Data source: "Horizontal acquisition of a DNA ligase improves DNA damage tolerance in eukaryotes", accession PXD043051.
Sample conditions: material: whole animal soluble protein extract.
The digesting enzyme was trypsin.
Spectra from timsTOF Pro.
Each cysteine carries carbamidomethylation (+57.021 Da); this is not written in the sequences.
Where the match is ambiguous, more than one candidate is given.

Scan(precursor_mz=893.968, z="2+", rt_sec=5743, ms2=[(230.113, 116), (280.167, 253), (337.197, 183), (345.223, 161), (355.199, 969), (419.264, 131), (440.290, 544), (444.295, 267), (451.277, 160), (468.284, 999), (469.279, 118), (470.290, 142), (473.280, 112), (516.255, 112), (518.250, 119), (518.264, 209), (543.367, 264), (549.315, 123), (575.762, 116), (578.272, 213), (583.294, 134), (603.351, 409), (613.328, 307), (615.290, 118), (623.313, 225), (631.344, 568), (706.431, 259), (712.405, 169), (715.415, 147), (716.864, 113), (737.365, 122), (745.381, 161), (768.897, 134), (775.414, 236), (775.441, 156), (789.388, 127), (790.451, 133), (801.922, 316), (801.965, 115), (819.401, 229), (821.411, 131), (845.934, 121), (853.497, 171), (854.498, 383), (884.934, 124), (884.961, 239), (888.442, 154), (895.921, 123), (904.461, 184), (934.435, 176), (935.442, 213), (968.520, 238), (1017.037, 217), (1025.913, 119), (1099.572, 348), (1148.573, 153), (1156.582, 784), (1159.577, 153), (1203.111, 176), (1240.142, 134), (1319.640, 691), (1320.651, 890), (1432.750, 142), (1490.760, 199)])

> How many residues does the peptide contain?
The peptide has 16 residues.

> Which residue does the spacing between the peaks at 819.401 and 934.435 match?
Here the gap is 115.034, a match for aspartate (D) with its residue mass of 115.027.

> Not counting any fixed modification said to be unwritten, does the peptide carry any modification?
No, nothing to report.

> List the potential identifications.
PSIGIYGMDFYVVLGR (prob. 0.99)

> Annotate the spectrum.
- y3, 345.223
- y4, 444.295
- y5, 543.367
- y6, 706.431
- y7, 853.497
- y8, 968.520
- y9, 1099.572
- y10, 1156.582
- y11, 1319.640
- y12, 1432.750
- y12++, 716.864
- y13++, 745.381
- y14++, 801.922
- b4, 355.199
- b5, 468.284
- b6, 631.344
- b8, 819.401
- b9, 934.435
- b3-H2O, 280.167
- b6-H2O, 613.328
- a5, 440.290
- a6, 603.351
- parent-H2O++, 884.961
- y11 iso1, 1320.651

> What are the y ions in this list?
y3, y4, y5, y6, y7, y8, y9, y10, y11, y12, y13 and y14.